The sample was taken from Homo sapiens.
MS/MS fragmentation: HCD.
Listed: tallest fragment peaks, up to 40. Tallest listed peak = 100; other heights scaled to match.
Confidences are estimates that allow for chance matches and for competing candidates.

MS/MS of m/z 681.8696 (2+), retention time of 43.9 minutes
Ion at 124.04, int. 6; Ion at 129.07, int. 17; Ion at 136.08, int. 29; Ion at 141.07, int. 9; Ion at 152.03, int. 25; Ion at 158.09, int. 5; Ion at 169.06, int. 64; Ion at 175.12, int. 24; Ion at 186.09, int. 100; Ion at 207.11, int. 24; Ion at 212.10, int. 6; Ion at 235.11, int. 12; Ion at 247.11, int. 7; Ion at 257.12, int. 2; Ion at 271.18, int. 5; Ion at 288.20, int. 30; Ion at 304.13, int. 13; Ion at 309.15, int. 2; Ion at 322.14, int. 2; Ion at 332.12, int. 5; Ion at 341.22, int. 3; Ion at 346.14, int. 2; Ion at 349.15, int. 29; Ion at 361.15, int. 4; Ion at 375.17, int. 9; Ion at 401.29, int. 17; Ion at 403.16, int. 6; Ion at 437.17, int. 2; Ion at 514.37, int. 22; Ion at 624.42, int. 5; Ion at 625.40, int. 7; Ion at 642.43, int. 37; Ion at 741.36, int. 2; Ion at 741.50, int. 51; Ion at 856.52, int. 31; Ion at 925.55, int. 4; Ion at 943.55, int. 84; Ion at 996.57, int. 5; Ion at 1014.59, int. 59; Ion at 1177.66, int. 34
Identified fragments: 136.08 [imm(Y)] | 158.09 [a2] | 169.06 [b2-NH3] | 175.12 [y1] | 186.09 [b2] | 207.11 [int(YA-CO)] | 235.11 [int(YA)] | 271.18 [y2-NH3] | 288.20 [y2] | 304.13 [int(YAS-H2O)] | 322.14 [int(YAS)] | 332.12 [b3-NH3] | 341.22 [int(VQL)] | 349.15 [b3] | 401.29 [y3] | 403.16 [b4-NH3] | 437.17 [int(YASD)] | 514.37 [y4] | 625.40 [y5-NH3] | 642.43 [y5] | 741.50 [y6] | 856.52 [y7] | 925.55 [y8-H2O] | 943.55 [y8] | 996.57 [y9-H2O] | 1014.59 [y9] | 1177.66 [y10]
Best match: GQYASDVQLILR, probability 99%
Theoretical neutral mass: 1361.7303 Da; Error: -4.2 ppm; Matched intensity: 88%; From protein: Ras association domain-containing protein 8 (RASSF8, Q8NHQ8); Organism: Homo sapiens; Order not fixed by the main ion series: G1-Q2